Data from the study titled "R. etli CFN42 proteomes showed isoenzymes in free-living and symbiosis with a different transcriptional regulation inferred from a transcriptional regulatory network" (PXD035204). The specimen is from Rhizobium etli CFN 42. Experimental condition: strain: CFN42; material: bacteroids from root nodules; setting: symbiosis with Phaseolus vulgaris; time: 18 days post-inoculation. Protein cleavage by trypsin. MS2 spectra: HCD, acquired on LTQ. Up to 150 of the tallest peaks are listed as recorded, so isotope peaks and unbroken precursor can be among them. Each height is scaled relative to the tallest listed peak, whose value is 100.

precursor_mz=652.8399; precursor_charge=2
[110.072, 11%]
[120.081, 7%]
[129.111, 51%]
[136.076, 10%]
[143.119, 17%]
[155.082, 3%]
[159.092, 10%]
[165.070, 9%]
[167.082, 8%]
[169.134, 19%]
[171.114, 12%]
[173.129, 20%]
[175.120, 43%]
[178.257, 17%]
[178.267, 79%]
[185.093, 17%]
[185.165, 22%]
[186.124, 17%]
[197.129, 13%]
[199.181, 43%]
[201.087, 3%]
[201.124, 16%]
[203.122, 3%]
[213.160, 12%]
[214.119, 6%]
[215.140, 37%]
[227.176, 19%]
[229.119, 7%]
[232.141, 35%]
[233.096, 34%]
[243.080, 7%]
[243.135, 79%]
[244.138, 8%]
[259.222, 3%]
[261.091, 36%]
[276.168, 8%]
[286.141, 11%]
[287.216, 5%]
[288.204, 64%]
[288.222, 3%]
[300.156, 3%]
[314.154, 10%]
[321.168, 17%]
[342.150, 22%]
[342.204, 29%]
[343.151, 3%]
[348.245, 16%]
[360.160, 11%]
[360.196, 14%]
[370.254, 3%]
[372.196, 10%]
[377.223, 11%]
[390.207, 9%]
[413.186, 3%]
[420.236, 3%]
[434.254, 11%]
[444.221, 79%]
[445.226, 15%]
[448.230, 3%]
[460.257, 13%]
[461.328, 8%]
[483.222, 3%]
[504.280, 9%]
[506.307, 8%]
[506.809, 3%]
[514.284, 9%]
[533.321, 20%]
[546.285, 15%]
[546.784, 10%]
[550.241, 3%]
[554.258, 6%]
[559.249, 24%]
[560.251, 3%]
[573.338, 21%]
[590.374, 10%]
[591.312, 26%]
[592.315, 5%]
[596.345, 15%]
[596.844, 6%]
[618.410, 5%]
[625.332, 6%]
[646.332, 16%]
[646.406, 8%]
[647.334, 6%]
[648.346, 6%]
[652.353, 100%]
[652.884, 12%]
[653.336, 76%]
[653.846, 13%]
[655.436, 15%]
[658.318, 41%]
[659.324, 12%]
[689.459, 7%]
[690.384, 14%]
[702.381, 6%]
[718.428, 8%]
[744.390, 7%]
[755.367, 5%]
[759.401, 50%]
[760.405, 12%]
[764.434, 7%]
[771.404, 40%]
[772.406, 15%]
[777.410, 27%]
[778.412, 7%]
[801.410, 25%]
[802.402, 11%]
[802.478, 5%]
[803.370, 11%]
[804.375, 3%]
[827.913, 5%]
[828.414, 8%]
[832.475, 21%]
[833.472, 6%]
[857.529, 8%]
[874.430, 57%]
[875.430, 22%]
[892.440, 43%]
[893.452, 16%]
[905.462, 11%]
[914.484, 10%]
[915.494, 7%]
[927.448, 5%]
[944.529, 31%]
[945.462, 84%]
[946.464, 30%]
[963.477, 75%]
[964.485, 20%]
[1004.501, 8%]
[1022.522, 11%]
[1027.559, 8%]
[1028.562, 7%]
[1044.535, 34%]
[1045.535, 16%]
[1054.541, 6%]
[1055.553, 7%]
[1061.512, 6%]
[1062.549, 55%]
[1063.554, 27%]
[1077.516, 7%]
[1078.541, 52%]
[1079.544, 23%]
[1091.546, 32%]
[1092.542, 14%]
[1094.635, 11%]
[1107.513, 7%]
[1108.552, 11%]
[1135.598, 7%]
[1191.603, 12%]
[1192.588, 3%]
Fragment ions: y1 +R (175.120); y2 +L (288.204); y4 +SE (504.280); y5 +S (591.312); y6 +V (690.384); y7 +S (777.410); y8 +D (892.440); y9 +A (963.477); y10 +V (1062.549); b2 +LE (243.135); b3 +V (342.204); b8 (801.410); y7-H2O (759.401); y8-H2O (874.430); y9-H2O (945.462); y10-H2O (1044.535); a2 (215.140); internal VAD (286.141); internal EVA (300.156); b2 iso1 (244.138); y5 iso1 (592.315); y7-H2O iso1 (760.405); y7 iso1 (778.412); y8-H2O iso1 (875.430); y9-H2O iso1 (946.464); y9 iso1 (964.485); y10-H2O iso1 (1045.535); y10 iso1 (1063.554)
Top hit: LEVADSVSSELR
Chance of being right: 0.99
Also possible: n/a
Mods: none
Chemical formula: C54H93N15O22
Theoretical neutral mass: 1303.6620 Da
Cleavages seen: 9 of 11
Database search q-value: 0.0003
Source protein: Beta-1,2-glucan production associated transmembrane protein (ndvB, Q2K345)
Protein positions: 973-984
Residues the ladder does not order: L1-E2, S9-E10